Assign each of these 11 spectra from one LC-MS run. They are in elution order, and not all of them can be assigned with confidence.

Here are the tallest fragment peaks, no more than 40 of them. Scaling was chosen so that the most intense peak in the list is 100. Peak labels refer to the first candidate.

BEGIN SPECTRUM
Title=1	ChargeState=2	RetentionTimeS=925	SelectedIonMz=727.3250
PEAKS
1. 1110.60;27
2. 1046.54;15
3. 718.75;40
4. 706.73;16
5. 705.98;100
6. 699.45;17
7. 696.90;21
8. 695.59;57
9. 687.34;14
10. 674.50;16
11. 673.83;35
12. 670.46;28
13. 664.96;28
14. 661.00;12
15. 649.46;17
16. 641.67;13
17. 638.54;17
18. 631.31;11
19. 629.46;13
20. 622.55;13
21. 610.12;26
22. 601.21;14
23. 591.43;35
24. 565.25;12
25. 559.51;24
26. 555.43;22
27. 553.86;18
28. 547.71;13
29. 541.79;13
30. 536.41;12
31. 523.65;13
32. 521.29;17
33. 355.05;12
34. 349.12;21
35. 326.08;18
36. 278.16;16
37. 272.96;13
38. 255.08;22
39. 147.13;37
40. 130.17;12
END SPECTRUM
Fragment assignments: 130.17 = y1-NH3, 147.13 = y1, 255.08 = b3-H2O, 278.16 = y2, 326.08 = b4-H2O, 349.12 = y3, 521.29 = y5, 591.43 = y11++, 631.31 = y6-H2O, 649.46 = y6, 670.46 = y13++, 718.75 = p-H2O++, 1110.60 = y10
Possible peptides:
- (+43.01)-AGTAGEM(+15.99)QKGDAMK [good, 85%]
Precursor neutral mass: 1452.635 Da

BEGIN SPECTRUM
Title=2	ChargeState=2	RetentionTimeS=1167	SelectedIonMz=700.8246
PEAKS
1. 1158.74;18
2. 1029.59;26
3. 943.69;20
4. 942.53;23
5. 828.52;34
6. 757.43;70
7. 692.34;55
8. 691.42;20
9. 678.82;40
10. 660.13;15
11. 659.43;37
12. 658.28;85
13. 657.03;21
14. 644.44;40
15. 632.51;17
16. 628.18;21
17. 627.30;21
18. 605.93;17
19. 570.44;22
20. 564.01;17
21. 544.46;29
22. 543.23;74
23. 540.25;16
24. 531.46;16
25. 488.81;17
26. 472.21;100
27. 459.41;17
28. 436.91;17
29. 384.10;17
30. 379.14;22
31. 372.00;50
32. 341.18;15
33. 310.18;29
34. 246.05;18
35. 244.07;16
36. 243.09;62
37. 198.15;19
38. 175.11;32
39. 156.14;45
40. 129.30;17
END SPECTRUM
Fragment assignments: 175.11 = y1, 243.09 = b2, 372.00 = b3, 379.14 = y7++, 472.21 = y4, 543.23 = y5, 627.30 = b6-NH3, 644.44 = b6, 658.28 = y6, 659.43 = y6 isotope, 757.43 = y7, 828.52 = y8, 942.53 = y9, 1029.59 = y10
Possible peptides:
- (+57.02)-ANESNAVDAPAER [good, 85%]
Precursor neutral mass: 1399.635 Da

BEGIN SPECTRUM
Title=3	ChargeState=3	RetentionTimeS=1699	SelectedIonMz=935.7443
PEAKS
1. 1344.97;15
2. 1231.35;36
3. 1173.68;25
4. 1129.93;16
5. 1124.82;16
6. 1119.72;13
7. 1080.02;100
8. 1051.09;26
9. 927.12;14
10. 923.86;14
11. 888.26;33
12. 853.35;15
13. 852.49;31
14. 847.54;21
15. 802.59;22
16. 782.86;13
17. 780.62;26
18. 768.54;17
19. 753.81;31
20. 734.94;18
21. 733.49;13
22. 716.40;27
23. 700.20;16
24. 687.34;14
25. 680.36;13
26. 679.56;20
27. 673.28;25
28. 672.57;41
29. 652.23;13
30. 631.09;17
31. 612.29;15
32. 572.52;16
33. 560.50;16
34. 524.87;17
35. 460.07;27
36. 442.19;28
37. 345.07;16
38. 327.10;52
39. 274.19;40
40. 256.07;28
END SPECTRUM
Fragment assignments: 256.07 = b3-H2O, 274.19 = b3, 327.10 = b4-H2O, 345.07 = b4, 442.19 = b5-H2O, 460.07 = b5, 524.87 = y11++, 560.50 = y12++, 687.34 = b8-H2O, 716.40 = y16++, 733.49 = y7-NH3, 753.81 = y26+++, 780.62 = y18++, 782.86 = y27+++, 802.59 = b9, 847.54 = y8, 852.49 = y20++, 888.26 = y21++, 1051.09 = y24++, 1119.72 = y12, 1129.93 = y26++, 1173.68 = y27++ or y13-NH3, 1231.35 = y28++, 1344.97 = y15
Possible peptides:
- (+27.99)-SGTADSTGPNDAGSGASPGAAGSGPTSGDKSR [tentative, 40%]
Precursor neutral mass: 2804.211 Da

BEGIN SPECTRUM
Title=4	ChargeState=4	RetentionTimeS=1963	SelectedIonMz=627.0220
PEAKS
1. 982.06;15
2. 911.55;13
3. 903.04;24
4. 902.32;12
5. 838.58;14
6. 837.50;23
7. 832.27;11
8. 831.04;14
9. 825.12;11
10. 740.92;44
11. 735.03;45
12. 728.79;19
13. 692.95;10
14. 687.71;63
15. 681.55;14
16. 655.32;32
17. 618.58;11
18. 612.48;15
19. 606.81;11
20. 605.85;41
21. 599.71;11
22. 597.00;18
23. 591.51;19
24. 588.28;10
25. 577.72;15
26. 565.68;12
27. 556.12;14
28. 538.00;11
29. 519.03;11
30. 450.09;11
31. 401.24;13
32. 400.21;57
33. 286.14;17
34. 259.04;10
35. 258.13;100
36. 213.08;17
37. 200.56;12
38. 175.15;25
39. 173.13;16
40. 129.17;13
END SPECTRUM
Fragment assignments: 173.13 = b1, 175.15 = y1, 258.13 = a2, 286.14 = b2, 400.21 = y3, 401.24 = y3 isotope, 538.00 = y9++, 655.32 = y17+++, 687.71 = y18+++, 740.92 = y19+++, 837.50 = y14++, 903.04 = y15++, 982.06 = y17++
Possible peptides:
- (+57.02)-DIC(+57.02)PSAMGYHNQGHDSYDPKR [good, 90%]
Precursor neutral mass: 2504.059 Da

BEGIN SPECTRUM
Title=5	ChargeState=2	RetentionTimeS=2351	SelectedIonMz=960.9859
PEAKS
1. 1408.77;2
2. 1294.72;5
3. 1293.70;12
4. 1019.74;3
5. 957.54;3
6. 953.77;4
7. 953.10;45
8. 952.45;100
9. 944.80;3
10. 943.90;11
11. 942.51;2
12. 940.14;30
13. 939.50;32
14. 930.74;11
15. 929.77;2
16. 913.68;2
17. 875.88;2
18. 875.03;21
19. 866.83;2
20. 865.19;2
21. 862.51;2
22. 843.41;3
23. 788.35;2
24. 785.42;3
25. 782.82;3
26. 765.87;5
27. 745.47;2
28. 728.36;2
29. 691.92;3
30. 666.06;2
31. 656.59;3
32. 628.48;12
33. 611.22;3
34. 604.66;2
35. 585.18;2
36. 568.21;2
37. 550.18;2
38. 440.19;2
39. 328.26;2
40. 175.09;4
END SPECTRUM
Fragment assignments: 175.09 = y1, 611.22 = b5-NH3, 628.48 = b5, 875.03 = y17++, 939.50 = y10-H2O, 952.45 = p-H2O++, 957.54 = y10, 1293.70 = y13, 1294.72 = y13 isotope, 1408.77 = y14
Possible peptides:
- (+43.01)-EALRDHQAANVALAGGER [tentative, 40%]
Precursor neutral mass: 1919.957 Da

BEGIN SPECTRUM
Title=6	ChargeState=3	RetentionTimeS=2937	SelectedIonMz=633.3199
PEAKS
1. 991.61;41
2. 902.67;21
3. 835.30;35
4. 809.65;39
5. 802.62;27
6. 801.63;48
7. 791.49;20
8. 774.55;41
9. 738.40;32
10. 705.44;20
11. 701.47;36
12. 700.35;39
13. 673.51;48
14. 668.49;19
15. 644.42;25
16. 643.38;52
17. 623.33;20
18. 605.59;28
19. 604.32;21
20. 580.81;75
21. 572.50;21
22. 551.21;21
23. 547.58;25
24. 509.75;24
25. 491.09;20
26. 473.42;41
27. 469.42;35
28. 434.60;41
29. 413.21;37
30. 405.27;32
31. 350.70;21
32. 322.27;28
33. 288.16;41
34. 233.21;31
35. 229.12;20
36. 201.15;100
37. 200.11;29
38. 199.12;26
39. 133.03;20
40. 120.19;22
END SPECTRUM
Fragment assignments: 201.15 = a2, 229.12 = b2, 322.27 = y6++, 350.70 = y7++, 623.33 = b6-H2O, 643.38 = y6, 644.42 = y6 isotope, 700.35 = y7, 738.40 = b7, 791.49 = b8-H2O, 801.63 = y8, 802.62 = y8 isotope, 809.65 = b17-H2O++ or b8, 835.30 = y17++, 902.67 = y9
Possible peptides:
- DLPNSNPASVTTGPVQGSR selected as M+1 [good, 90%]
Precursor neutral mass: 1896.938 Da (M+1 peak)

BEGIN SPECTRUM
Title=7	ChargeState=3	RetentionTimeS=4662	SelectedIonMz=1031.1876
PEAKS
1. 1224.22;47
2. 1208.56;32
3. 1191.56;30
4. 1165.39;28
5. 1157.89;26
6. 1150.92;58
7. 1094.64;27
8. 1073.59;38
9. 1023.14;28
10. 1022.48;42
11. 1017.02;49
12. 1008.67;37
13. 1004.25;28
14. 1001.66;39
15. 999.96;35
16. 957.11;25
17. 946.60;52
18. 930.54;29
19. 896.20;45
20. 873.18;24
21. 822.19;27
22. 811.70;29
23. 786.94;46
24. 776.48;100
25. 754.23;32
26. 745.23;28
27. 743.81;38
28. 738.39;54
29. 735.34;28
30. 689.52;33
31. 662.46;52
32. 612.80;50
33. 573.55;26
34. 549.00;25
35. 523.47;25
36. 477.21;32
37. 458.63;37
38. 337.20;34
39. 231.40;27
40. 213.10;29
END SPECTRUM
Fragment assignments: 213.10 = b2, 689.52 = y6, 776.48 = y7, 930.54 = y8-NH3, 999.96 = b20++, 1094.64 = y9, 1208.56 = y10
Possible peptides:
- VLFEGRPLDGASVVATDGVNFK(+43.01)SEADQAR [tentative, 40%]
Precursor neutral mass: 3090.541 Da

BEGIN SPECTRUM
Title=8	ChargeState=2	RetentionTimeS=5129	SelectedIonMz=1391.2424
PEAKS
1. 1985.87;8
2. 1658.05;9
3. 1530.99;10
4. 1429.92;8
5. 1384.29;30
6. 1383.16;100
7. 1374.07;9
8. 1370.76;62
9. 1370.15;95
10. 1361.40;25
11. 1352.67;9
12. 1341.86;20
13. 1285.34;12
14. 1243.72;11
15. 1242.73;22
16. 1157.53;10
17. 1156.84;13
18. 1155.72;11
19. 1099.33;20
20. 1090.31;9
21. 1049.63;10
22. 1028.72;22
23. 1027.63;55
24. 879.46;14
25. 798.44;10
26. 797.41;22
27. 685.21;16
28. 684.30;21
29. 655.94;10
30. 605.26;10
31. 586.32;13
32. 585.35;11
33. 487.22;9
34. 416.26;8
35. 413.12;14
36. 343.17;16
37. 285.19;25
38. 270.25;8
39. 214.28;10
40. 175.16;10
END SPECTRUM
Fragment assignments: 175.16 = y1, 214.28 = b2, 270.25 = y2-H2O, 285.19 = b3, 413.12 = b4, 416.26 = y3, 487.22 = y4, 585.35 = b6, 684.30 = b7, 797.41 = b8, 798.44 = b8 isotope, 879.46 = y17++, 1027.63 = y9, 1028.72 = y9 isotope, 1049.63 = y20++, 1090.31 = y21-H2O++, 1099.33 = y21++, 1155.72 = y10, 1156.84 = y22++, 1242.73 = y11, 1243.72 = y11 isotope, 1341.86 = y12, 1383.16 = p-NH3++, 1658.05 = y16
Possible peptides:
- (+43.01)-GIAQGDVILDVAGTSVSKPSEVQAQIR [good, 85%]
Precursor neutral mass: 2780.470 Da

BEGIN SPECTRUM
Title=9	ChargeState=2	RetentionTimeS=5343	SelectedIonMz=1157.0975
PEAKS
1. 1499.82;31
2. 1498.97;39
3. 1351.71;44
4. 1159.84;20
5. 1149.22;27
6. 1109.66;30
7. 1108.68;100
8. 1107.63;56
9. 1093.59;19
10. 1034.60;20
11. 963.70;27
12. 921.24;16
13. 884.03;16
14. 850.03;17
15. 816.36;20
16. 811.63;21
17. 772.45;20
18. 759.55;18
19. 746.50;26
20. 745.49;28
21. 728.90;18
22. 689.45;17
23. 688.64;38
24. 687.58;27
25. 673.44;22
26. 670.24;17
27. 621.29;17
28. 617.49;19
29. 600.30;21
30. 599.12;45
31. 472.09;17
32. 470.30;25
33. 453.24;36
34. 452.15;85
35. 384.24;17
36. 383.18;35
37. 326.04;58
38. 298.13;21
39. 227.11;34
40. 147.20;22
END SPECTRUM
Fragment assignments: 147.20 = y1, 227.11 = b2, 298.13 = a3, 326.04 = b3, 383.18 = b4, 452.15 = b5-H2O, 453.24 = b5-H2O isotope, 470.30 = b5, 617.49 = b6, 670.24 = b7-H2O, 673.44 = y7, 688.64 = b7, 689.45 = b7 isotope, 745.49 = b8, 816.36 = b9, 963.70 = b10, 1107.63 = y11 or b12
Possible peptides:
- (+27.99)-TPVGSFAGAFGSVPAHELGATAIK [good, 90%]
Precursor neutral mass: 2312.180 Da

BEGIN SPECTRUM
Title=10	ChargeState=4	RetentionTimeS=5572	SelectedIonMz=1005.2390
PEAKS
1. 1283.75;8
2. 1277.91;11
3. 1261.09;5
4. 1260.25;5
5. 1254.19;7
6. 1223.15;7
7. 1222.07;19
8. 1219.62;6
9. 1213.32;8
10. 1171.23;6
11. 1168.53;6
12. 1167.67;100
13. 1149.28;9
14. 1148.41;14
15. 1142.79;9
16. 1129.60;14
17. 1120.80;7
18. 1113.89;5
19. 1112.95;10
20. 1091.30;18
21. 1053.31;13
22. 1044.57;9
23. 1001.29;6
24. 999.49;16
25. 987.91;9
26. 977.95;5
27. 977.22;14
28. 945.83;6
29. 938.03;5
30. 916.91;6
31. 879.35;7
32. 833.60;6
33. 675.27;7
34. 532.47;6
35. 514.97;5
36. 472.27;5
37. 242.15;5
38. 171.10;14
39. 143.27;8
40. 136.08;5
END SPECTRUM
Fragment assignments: 136.08 = imm Y, 143.27 = a2, 171.10 = b2, 532.47 = y10++, 977.22 = y18++, 1044.57 = b11-H2O, 1091.30 = y31+++, 1112.95 = y21++, 1167.67 = b34+++, 1219.62 = y12
Possible peptides:
- VAANYGGNDEAANAFKAETGIPVFKFDVGDLASC(+57.02)EAGIK selected as M+1 [fair, 70%]
- VAANYGGNDEAAN(+0.98)AFKAETGIPVFKFDVGDLASC(+57.02)EAGIK [speculative, 5%]
- VAAN(+0.98)YGGNDEAANAFKAETGIPVFKFDVGDLASC(+57.02)EAGIK [speculative, 5%]
- VAANYGGN(+0.98)DEAANAFKAETGIPVFKFDVGDLASC(+57.02)EAGIK [speculative, 5%]
Precursor neutral mass: 4016.927 Da (M+1 peak)

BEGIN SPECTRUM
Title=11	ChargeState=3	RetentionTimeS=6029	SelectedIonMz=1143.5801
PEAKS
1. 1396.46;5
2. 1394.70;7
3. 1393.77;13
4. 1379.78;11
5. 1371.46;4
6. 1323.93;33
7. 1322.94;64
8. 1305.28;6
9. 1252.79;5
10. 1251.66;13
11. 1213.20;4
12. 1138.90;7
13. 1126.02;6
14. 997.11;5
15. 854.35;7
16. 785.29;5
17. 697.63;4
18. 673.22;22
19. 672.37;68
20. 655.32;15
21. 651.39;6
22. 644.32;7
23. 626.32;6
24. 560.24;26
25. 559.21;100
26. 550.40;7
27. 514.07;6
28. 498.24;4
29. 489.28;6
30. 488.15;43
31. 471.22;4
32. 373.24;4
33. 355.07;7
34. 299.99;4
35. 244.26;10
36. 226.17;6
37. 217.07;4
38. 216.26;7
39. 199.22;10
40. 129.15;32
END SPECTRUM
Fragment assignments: 129.15 = a1 or y1-H2O, 216.26 = a2, 226.17 = b2-H2O, 244.26 = b2, 355.07 = b3-H2O, 373.24 = b3, 488.15 = b4, 489.28 = b4 isotope, 550.40 = y6, 559.21 = b5, 560.24 = b5 isotope, 644.32 = a6, 651.39 = y7, 655.32 = b6-NH3, 672.37 = b6, 673.22 = b6 isotope, 697.63 = y14++, 785.29 = b7, 1322.94 = y26++, 1393.77 = y14, 1394.70 = y14 isotope
Possible peptides:
- (+57.02)-VSEDALIPVGAEITADHFIPGQFVDVTGTSTGK [tentative, 40%]
Precursor neutral mass: 3427.718 Da

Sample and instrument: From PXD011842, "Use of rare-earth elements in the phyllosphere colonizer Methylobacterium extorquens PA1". Organism(s): Methylorubrum extorquens PA1. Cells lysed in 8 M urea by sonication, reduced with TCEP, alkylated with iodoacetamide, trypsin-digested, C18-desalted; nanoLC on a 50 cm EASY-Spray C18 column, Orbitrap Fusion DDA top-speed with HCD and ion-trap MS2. The sample: strain: PA1; material: bacterial cells. Enzymatic digestion was performed using trypsin. The instrument in this experiment was Orbitrap Fusion; ions were fragmented by HCD. Fragment m/z values are accurate only to about 0.5.